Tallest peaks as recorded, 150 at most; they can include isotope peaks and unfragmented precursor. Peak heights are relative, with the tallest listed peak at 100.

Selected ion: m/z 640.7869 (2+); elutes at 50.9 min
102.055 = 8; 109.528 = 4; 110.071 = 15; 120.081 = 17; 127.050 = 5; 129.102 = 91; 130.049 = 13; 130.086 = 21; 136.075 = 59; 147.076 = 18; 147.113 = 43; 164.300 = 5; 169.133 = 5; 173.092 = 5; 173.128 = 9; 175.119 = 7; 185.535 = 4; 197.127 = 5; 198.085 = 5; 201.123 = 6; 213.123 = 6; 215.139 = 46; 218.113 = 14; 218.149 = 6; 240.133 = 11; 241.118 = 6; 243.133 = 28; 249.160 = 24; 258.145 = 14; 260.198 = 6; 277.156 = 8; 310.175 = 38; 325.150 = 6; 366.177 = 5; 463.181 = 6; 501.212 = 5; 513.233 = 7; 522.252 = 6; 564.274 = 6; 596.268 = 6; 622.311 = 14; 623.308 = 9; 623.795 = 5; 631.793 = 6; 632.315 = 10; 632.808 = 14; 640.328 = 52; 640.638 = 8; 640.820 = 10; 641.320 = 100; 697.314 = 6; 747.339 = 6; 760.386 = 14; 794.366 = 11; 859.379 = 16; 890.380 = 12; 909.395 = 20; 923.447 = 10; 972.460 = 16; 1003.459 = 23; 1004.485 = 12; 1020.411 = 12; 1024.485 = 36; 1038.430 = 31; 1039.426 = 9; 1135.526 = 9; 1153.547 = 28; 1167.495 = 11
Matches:
1. LEEDGDFQEAK - 0.99
Mods: none
Elemental formula: C54H81N13O23
Calculated monoisotopic mass: 1279.5568 Da
Precursor mass error: +1.9 ppm
Bonds covered: 6 of 10
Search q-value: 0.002
Measured neutral mass: 1279.559 Da
Order not shown by the fragments: L1-E2, G5-D6, F7-E9
Peak annotations:
m/z 102.055: Imm-E
m/z 120.081: Imm-F
m/z 129.102: y1-H2O
m/z 130.086: y1-NH3
m/z 147.113: y1
m/z 201.123: y2-NH3
m/z 215.139: a2
m/z 218.149: y2
m/z 243.133: b2
m/z 622.311: y5
m/z 623.308: y5 13C
m/z 794.366: y7
m/z 909.395: y8
m/z 1038.430: y9
m/z 1039.426: y9 13C

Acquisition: Proteins were proteolysed with trypsin. Fragmentation: HCD.